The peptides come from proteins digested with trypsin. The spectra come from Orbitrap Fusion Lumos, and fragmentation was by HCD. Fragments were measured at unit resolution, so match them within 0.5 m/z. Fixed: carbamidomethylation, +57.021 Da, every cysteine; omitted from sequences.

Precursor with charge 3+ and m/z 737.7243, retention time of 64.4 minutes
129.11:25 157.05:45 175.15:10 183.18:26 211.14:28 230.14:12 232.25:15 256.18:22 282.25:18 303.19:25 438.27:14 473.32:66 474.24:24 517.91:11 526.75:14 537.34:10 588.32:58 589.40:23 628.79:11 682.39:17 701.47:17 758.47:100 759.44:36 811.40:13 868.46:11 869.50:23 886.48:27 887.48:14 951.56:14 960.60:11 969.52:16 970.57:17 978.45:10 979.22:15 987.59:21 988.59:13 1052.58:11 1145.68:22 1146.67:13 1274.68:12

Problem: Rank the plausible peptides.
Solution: GVVPLAGTLEEGTTQGLDGLAGR (prob. 99%)

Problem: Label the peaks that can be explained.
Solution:
129.11,a2
157.05,b2
175.15,y1
232.25,y2
256.18,b3
303.19,y3
473.32,y5
474.24,y5 M+1
537.34,b6
588.32,y6
589.40,y6 M+1
701.47,y7
758.47,y8
759.44,y8 M+1
868.46,y9-H2O
869.50,y9-NH3
886.48,y9
887.48,y9 M+1
969.52,y10-H2O or y20-H2O^2+
970.57,y10-NH3
978.45,y20^2+
987.59,y10
988.59,y10 M+1
1145.68,y12
1146.67,y12 M+1
1274.68,y13

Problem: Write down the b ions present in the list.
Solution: b2, b3 and b6.

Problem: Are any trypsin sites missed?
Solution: The peptide contains none.

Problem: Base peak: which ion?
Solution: m/z: 758.47 | Ion: y8 | Description: the last 8 residues (GLDGLAGR), charge 1+